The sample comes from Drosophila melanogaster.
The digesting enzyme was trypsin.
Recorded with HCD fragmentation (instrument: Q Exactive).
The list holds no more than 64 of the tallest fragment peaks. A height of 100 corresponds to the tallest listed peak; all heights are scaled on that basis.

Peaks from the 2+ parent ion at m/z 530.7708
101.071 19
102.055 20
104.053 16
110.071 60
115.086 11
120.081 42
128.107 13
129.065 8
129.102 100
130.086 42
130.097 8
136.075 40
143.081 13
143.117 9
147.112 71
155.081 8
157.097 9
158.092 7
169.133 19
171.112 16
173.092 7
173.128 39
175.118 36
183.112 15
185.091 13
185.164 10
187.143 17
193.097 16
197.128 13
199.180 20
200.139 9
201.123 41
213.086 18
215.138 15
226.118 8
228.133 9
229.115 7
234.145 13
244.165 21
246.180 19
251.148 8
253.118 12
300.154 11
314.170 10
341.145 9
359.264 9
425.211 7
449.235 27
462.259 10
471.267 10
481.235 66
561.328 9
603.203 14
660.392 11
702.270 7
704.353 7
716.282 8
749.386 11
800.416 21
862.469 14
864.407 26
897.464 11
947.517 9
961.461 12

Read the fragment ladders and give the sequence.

Precursor m/z 530.7708, charge 2+, neutral mass 1059.527 Da.

We read the y series from the C-terminus, starting from water plus a proton (19.018):
y1 147.112: +128.094 = K
y2 246.180: +99.068 = V
y3 359.264: +113.084 = L/I
y? 749.386: +390.122 = a gap (residues unknown)
y? 864.407: +115.021 = D
y? 961.461: +97.054 = P
Delta (MH+ - last y): 99.07 = V

b series, N-terminal residue first, counted from a proton (1.007):
b2 197.128: +196.121 = perhaps P + V (order unknown)
b? 702.270: +505.142 = a gap (residues unknown)
Going from the last b ion to the whole peptide (MH+ minus water): 340.25 = a gap (residues unknown)

So far the sequence reads VPD(390.122 Da)LVK, with masses in place of the unread parts. L is written for L/I.

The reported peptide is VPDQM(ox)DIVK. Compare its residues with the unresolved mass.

Gap 390.122 -> QM(ox)D (390.121)
Peptide mass: 1059.527 Da (calculated).

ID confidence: firm, 99%
Matched peaks: {"101.071": "immonium Q", "104.053": "immonium M", "129.102": "y1-H2O+", "130.086": "y1-NH3+", "147.112": "y1+", "169.133": "a2+", "197.128": "b2+", "246.180": "y2+", "341.145": "int(PDQ)", "359.264": "y3+", "449.235": "y8-CH4SO++", "481.235": "y8++", "603.203": "int(PDQM(ox)D)", "702.270": "b6+", "749.386": "y6+", "800.416": "y7-CH4SO+", "864.407": "y7+", "897.464": "y8-CH4SO+", "961.461": "y8+"}